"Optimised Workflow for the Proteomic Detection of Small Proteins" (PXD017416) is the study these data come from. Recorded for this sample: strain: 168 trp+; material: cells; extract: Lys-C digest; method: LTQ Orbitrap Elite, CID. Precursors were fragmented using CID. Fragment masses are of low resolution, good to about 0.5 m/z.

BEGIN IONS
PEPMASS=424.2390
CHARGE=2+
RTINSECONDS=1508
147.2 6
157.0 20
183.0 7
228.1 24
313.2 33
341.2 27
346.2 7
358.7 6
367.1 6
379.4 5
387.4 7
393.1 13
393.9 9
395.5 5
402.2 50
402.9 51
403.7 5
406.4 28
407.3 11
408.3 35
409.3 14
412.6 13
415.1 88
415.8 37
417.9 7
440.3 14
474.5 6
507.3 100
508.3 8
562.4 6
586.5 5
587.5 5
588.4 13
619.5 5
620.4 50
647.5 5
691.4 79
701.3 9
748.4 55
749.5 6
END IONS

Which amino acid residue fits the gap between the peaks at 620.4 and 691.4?
The peaks are 71.0 apart, matching alanine (A) with residue mass 71.0.

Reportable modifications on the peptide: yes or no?
Yes, it carries carbamidomethylation on C6.

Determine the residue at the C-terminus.
K, that is, lysine.

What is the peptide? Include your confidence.
VGALVC[Carbamidomethyl]TK (very strong)

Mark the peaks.
y1 +K 147.2
y3 +C[Carbamidomethyl]T 408.3
y4 +V 507.3
y5 +L 620.4
y6 +A 691.4
y6(2+) 346.2
y7 +G 748.4
b2 +VG 157.0
b3 +A 228.1
b4 +L 341.2
b5 +V 440.3
b7 +C[Carbamidomethyl]T 701.3
precursor-H2O(2+) 415.1
y4 iso1 508.3
y7 iso1 749.5

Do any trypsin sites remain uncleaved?
None present.

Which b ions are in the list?
b2, b3, b4, b5 and b7.